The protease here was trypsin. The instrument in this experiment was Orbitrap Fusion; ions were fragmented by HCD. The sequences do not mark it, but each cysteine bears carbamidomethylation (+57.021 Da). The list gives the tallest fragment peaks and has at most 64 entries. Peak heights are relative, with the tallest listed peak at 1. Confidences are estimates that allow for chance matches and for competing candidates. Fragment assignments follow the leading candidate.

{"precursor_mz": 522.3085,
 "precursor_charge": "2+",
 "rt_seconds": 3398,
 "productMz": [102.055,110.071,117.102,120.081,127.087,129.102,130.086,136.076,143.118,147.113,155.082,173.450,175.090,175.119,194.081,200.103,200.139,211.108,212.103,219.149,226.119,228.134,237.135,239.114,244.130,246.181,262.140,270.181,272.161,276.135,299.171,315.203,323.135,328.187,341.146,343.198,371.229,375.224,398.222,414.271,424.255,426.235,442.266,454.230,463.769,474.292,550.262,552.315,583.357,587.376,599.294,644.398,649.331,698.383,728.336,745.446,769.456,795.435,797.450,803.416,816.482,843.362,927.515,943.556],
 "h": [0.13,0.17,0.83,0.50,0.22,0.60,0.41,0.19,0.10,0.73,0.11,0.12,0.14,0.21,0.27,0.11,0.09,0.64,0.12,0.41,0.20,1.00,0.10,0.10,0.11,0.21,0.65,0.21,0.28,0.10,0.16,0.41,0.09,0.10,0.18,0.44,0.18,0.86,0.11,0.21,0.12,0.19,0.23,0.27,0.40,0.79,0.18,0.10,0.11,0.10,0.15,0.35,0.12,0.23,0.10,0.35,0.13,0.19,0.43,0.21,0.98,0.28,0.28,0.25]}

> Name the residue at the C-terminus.
That is lysine (K).

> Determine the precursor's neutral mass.
Evaluating 2 × (m/z − 1.00728) gives 1042.602 Da.

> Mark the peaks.
y1 147.113, y2 262.140, y3 375.224, y4 474.292, y5 587.376, y6 644.398, y7 745.446, y8 816.482, b2 228.134, b3 299.171, y1-H2O 129.102, y1-NH3 130.086, y2-H2O 244.130, y9-NH3 927.515, y9-H2O 2+ 463.769, b2-NH3 211.108, b6-H2O 552.315, a2 200.139, int. QA 200.103, int. GIV 270.181, int. TGI 272.161, int. VLD 328.187, int. ATGI 343.198, int. TGIV 371.229

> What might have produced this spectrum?
VQATGIVLDK (secure)